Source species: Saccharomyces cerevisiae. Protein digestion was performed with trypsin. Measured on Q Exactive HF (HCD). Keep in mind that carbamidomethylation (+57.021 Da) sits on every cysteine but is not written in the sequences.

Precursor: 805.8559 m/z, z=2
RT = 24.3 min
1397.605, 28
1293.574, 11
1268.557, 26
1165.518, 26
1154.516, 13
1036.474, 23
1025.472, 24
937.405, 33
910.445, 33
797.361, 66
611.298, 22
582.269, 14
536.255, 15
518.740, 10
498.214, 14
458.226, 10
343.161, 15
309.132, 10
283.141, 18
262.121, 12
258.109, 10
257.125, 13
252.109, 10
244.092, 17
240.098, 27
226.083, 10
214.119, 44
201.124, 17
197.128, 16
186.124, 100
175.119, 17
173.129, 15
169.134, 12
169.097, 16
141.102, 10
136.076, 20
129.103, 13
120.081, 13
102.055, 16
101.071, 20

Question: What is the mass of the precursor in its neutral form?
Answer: In daltons, 1609.697, from (m/z − 1.00728) × 2.

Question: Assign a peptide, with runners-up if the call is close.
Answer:
1) NVENEDIGELCYR (prob. 99%)

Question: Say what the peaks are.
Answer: 175.12: y1; 498.21: y3; 611.30: y4; 797.36: y6; 910.45: y7; 1025.47: y8; 1154.52: y9; 1268.56: y10; 1397.61: y11; 214.12: b2; 343.16: b3; 186.12: a2; 226.08: int(EN-18); 244.09: int(EN); 102.06: Imm-E; 136.08: Imm-Y

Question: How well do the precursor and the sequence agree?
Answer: Calc. m/z 805.8594, error -4.3 ppm.

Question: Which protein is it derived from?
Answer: Protein HGH1 (HGH1, P48362), residues 335 to 347.